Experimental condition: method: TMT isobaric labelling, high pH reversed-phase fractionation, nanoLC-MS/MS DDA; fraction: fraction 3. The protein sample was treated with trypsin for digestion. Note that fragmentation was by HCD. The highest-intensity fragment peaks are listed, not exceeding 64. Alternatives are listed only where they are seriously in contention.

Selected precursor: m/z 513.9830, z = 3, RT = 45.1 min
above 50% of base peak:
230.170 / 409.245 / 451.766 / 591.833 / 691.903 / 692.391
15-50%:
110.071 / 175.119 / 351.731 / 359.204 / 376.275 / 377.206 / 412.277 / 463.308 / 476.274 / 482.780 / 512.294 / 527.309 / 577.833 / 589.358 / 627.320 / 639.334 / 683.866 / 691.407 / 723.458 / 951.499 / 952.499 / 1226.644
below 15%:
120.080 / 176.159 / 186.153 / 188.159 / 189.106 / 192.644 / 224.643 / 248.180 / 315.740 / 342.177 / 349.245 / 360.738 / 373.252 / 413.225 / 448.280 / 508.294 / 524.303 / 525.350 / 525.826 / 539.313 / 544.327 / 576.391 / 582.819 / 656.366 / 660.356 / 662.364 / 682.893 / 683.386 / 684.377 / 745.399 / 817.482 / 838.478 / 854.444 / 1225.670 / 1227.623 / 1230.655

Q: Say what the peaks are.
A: y1 376.275; y2 463.308; y3 576.391; y4 723.458; b2++ 351.731; b3 817.482; b3++ 409.245; b4++ 482.780; immonium F 120.080; cleaved tag 230.170

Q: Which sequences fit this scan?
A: [TMT6plex]-K[TMT6plex]DDFISK[TMT6plex] (secure, 98%)

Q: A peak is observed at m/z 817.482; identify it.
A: The peak at m/z 817.482 comes from b3, that is, the first 3 residues (KDD), charge 1+.